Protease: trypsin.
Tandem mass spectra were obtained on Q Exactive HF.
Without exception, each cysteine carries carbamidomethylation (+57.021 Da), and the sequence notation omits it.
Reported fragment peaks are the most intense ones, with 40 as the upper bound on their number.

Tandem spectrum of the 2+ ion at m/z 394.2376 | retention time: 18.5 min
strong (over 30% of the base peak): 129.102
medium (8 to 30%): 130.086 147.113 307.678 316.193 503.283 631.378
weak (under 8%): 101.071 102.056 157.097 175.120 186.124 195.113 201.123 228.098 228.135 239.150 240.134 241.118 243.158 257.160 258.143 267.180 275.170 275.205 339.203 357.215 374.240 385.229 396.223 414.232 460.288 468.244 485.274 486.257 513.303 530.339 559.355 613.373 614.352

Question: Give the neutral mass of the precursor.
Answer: Subtract 1.00728 from the m/z and multiply the result by 2: 786.461 Da.

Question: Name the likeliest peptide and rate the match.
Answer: GVKEVQK, 98%

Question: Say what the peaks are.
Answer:
  147.113 y1 +K
  275.170 y2 +Q
  374.240 y3 +V
  503.283 y4 +E
  631.378 y5 +K
  316.193 y5^2
  157.097 b2 +GV
  414.232 b4 +KE
  513.303 b5 +V
  130.086 y1-17
  257.160 y2-18
  258.143 y2-17
  357.215 y3-17
  485.274 y4-18
  486.257 y4-17
  613.373 y5-18
  614.352 y5-17
  307.678 y5-17^2
  267.180 b3-18
  396.223 b4-18
  129.102 a2
  385.229 prec-18^2
  228.135 int(VQ)
  101.071 immonium Q
  102.056 immonium E

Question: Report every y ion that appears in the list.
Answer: y1, y2, y3, y4 and y5.

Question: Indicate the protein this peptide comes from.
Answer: H/ACA ribonucleoprotein complex subunit 2 (NHP2, Q9NX24), residues 63 to 69.

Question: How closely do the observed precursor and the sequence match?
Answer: Computed m/z 394.2373, giving +0.9 ppm error.